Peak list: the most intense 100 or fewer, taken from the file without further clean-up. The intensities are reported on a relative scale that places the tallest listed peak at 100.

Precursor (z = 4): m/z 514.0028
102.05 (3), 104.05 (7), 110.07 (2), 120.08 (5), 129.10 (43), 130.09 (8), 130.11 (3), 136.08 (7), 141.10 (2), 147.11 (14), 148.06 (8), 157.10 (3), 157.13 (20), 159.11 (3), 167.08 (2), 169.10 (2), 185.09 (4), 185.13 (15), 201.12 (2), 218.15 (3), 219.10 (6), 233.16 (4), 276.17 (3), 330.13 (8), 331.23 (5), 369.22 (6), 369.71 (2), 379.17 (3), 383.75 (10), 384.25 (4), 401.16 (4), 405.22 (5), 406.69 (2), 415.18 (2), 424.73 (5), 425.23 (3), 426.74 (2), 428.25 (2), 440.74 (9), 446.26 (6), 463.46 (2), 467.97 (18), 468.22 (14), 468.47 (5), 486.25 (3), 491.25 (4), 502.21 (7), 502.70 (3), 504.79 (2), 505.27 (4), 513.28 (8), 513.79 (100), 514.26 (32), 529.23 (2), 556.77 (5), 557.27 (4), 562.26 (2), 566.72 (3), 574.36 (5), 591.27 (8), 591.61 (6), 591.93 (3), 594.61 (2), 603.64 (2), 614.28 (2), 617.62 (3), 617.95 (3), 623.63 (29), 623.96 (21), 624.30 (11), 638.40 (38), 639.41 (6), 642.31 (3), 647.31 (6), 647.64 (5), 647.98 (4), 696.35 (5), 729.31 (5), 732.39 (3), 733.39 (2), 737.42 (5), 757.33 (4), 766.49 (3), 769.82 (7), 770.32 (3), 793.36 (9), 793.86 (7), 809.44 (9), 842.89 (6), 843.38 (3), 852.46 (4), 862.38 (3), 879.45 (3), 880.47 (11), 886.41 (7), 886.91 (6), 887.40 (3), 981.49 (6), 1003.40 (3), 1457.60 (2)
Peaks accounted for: 102.05 (imm. E) | 104.05 (imm. M) | 129.10 (y1-H2O) | 130.09 (y1-NH3) | 130.11 (y1-H2O 13C) | 136.08 (imm. Y) | 147.11 (y1) | 157.13 (a2) | 185.13 (b2) | 201.12 (y2-NH3) | 218.15 (y2) | 331.23 (y3) | 369.22 (b4) | 424.73 (y7-H2O^2) | 428.25 (y4-H2O) | 446.26 (y4) | 467.97 (y16^4) | 468.22 (y16^4 13C) | 468.47 (y16^4 13C2) | 491.25 (y8^2) | 529.23 (y13^3) | 556.77 (y9^2) | 557.27 (y9^2 13C) | 562.26 (y14^3) | 574.36 (y5) | 591.27 (y15^3) | 614.28 (y10^2) | 623.63 (y16^3) | 623.96 (y16^3 13C) | 624.30 (y16^3 13C2) | 647.31 (y17^3) | 647.64 (y17^3 13C) | 647.98 (y17^3 13C2) | 729.31 (y12^2) | 737.42 (y6) | 793.36 (y13^2) | 793.86 (y13^2 13C) | 842.89 (y14^2) | 843.38 (y14^2 13C) | 886.41 (y15^2) | 886.91 (y15^2 13C) | 981.49 (y8) | 1457.60 (y12)
Sequence: IAPSVKDDDMDEYKDLAK (prob. 99%)
PTMs: none; Theoretical neutral mass: 2051.9721 Da; Error: +4.8 ppm; Intensity explained: 47%; Bonds covered: 15 of 17; Species: Methanococcus maripaludis; Residues whose order the peaks leave open: D11-E12

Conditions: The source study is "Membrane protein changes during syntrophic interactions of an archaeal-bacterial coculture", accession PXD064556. The study covers Nitratidesulfovibrio vulgaris str. Hildenborough and Methanococcus maripaludis S2. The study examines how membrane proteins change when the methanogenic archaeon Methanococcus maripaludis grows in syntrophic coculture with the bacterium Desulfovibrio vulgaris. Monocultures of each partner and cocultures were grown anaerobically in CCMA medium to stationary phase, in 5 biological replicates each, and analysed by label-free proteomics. Recorded for this sample: treatment: monoculture; material: whole cells; medium: CCMA medium, anaerobic, 37 °C; time: stationary phase. The enzyme used for digestion was trypsin. MS2 spectra: HCD, acquired on Orbitrap Exploris 480.